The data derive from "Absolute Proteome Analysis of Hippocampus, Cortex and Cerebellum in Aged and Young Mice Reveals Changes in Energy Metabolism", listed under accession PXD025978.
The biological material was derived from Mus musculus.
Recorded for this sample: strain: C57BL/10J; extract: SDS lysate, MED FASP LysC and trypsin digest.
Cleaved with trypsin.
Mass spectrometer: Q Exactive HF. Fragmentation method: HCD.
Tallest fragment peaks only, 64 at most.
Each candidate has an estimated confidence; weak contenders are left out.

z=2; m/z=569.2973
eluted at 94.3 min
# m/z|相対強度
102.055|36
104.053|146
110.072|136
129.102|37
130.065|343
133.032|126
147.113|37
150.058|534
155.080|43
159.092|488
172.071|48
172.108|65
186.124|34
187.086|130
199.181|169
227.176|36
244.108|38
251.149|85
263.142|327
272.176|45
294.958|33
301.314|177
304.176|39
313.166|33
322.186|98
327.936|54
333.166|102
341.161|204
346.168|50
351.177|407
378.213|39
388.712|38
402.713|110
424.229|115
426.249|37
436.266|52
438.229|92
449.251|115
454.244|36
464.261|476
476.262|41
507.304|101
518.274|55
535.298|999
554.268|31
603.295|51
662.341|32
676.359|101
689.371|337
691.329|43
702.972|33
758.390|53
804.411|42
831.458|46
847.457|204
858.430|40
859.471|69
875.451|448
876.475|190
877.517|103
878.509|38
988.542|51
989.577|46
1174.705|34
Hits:
* NVHLAPGWLM - near certain
Elemental formula: C53H80N14O12S; Monoisotopic mass: 1136.5801 Da; Error: -0.0 ppm; Protein: Cytoplasmic dynein 1 heavy chain 1 (Dync1h1, Q9JHU4); Organism: Mus musculus; Neutral mass: 1136.580 Da; Termini: one end was not made by the enzyme; Order taken from the database: N1-H3, P6-G7
Identified fragments: {"b5": 535.298, "y1": 150.058, "imm W": 159.092, "b4": 464.261, "b8": 875.451, "b3": 351.177, "b7": 689.371, "y2": 263.142, "internal PGW": 341.161, "a8": 847.457, "imm M": 104.053, "imm H": 110.072, "b3-H2O": 333.166, "a5": 507.304, "internal HLA": 322.186, "b8^2": 438.229, "internal HL": 251.149, "b5-NH3": 518.274, "a4": 436.266, "y5": 603.295, "b9": 988.542, "internal PG": 155.080, "b8-NH3": 858.430, "internal GW": 244.108, "internal PGWL": 454.244, "a2": 186.124}